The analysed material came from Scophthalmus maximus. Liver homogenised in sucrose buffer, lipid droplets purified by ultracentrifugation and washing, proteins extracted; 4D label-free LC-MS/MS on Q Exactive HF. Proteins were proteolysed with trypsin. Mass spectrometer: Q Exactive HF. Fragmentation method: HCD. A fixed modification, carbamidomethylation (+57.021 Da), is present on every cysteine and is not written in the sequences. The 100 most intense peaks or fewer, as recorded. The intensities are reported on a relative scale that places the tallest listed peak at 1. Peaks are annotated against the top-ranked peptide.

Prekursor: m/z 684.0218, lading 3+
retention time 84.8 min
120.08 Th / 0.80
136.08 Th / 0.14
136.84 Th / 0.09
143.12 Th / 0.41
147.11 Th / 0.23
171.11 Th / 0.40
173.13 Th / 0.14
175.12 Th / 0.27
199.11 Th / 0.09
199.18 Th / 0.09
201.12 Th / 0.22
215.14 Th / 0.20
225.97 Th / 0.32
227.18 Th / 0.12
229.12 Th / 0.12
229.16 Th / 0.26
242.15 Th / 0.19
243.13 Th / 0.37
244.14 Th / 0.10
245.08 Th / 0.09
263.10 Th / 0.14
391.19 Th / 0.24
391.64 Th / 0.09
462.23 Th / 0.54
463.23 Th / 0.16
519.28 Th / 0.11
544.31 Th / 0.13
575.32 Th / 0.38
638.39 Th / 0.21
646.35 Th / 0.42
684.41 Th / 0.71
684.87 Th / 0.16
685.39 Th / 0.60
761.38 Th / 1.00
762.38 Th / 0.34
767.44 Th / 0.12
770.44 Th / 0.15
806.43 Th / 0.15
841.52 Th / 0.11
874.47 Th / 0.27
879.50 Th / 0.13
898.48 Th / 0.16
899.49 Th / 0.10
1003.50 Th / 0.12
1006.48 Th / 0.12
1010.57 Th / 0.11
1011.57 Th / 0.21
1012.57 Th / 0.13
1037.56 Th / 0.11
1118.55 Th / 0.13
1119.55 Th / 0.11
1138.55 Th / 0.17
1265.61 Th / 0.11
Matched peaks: 761.38 is y7+; 120.08 is imm F; 462.23 is y4+; 646.35 is y6+; 143.12 is a2+; 171.11 is b2+; 575.32 is y5+; 243.13 is int EI; 762.38 is y7+ isotope; 874.47 is y8+; 175.12 is y1+; 391.19 is y3+; 201.12 is int SI; 638.39 is b7+; 215.14 is int EI-CO; 242.15 is b3+; 173.13 is int SI-CO; 263.10 is int FD; 544.31 is int PSIVF; 1118.55 is y10+; 229.12 is int ID; 767.44 is b8-H2O+; 1003.50 is y9+; 1265.61 is y11+; 1119.55 is y10+ isotope; 244.14 is int EI isotope; 245.08 is int DE
Best match: AVAPSIVFFDEIDALASER (confident)
Modifications: none
Precursor error: +0.8 ppm
Backbone bonds with an ion: 13 of 18
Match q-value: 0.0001